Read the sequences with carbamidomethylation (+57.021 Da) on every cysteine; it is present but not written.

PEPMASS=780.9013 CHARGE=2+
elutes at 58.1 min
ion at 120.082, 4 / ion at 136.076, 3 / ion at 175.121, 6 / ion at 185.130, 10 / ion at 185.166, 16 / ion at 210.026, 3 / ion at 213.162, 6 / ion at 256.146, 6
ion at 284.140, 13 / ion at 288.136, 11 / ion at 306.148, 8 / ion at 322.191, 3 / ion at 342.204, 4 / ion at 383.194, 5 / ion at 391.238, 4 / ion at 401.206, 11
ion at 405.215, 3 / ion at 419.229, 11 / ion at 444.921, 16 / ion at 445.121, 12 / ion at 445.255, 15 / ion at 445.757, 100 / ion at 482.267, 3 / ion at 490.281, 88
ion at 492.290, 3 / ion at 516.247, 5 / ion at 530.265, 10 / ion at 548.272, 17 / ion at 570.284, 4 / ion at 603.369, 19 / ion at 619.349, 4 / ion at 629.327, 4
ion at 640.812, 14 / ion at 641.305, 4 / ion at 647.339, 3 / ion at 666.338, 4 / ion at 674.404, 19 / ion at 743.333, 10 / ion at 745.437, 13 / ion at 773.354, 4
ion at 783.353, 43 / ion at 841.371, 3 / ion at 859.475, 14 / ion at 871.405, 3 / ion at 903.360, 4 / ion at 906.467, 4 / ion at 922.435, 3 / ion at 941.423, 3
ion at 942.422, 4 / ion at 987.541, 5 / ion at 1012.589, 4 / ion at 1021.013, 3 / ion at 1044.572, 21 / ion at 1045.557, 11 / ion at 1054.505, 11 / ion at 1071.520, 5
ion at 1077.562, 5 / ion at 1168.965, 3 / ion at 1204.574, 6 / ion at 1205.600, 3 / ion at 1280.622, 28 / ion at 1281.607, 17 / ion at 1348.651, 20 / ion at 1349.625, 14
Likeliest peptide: LVGSCGQNAALPAFR
Confidence: 0.99
Mods: only the fixed ones
Elemental formula: C67H109N21O20S
Calculated monoisotopic mass: 1559.7878 Da
Precursor error: +0.1 ppm
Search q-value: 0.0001
From protein: IgGFc-binding protein (FCGBP, Q9Y6R7)
Protein positions: 890-904
Precursor neutral mass: 1559.788 Da
Specificity: one end was not made by the enzyme
Stretches of unproven order: L1-V2, G3-S4, P12-A13
Fragment matches:
* 120.08 = immonium F
* 175.12 = y1
* 185.17 = a2
* 213.16 = b2
* 322.19 = y2
* 490.28 = y4
* 603.37 = y5
* 674.40 = y6
* 745.44 = y7
* 859.48 = y8
* 941.42 = b10-NH3
* 942.42 = b10-NH3 iso1
* 987.54 = y9
* 1044.57 = y10
* 1054.51 = b11-NH3
* 1071.52 = b11
* 1204.57 = y11
* 1348.65 = y13

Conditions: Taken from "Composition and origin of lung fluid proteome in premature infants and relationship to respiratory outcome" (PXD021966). Sample: Homo sapiens. Global proteomics of tracheal aspirate and plasma from intubated extremely premature infants with lung injury, to find the composition and origin of lung fluid proteins and candidate biomarkers of later respiratory outcome. This deposit contains tracheal aspirate and plasma runs from different infants. Sample conditions: material: tracheal aspirate; clinical group: intubated premature infant with lung injury. Protein digestion was performed with trypsin. Instrument = Q Exactive; fragmentation = HCD.